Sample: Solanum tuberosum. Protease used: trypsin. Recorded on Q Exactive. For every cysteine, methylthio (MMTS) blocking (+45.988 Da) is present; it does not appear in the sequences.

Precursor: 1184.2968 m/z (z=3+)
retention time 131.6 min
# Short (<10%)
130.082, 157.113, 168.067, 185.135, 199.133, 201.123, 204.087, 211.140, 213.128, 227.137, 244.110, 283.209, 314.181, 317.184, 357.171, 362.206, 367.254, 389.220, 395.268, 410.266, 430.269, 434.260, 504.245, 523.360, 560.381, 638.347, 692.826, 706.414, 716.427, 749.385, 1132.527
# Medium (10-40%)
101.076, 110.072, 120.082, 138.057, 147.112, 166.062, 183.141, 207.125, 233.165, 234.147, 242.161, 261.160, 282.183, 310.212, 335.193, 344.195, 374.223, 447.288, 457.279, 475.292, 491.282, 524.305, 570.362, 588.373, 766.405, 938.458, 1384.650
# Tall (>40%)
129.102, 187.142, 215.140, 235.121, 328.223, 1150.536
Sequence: TLLFLQDNGSLKPLAIELSLPHPDGDQFGVTSK, confident, 99%
Modified residues: none; Calculated mass: 3549.8719 Da; Mass error: -0.9 ppm; Matched intensity: 78%; Backbone bonds with an ion: 15 of 32; Neutral mass: 3549.869 Da; Residues the ladder does not order: T1-L2, D7-L20, P21-H22, P23-D24, G25-D26
Peak labels:
- 110.07: immonium H
- 120.08: immonium F
- 129.10: y1-H2O
- 147.11: y1
- 187.14: a2
- 201.12: SL internal
- 207.13: PH-CO internal
- 215.14: b2
- 233.17: LF-CO internal
- 234.15: y2
- 235.12: PH internal
- 261.16: LF internal
- 282.18: PLA internal
- 310.21: b3-H2O
- 317.18: y3-H2O
- 328.22: b3
- 335.19: y3
- 389.22: FLQ internal
- 395.27: PLAI internal
- 434.26: y4
- 457.28: b4-H2O
- 475.29: b4
- 491.28: y5
- 504.25: FLQD internal
- 524.31: PLAIE internal
- 560.38: a5
- 570.36: b5-H2O
- 588.37: b5
- 638.35: y6
- 692.83: y13++
- 716.43: b6
- 766.41: y7
- 938.46: y9
- 1132.53: y11-H2O
- 1150.54: y11
- 1384.65: y13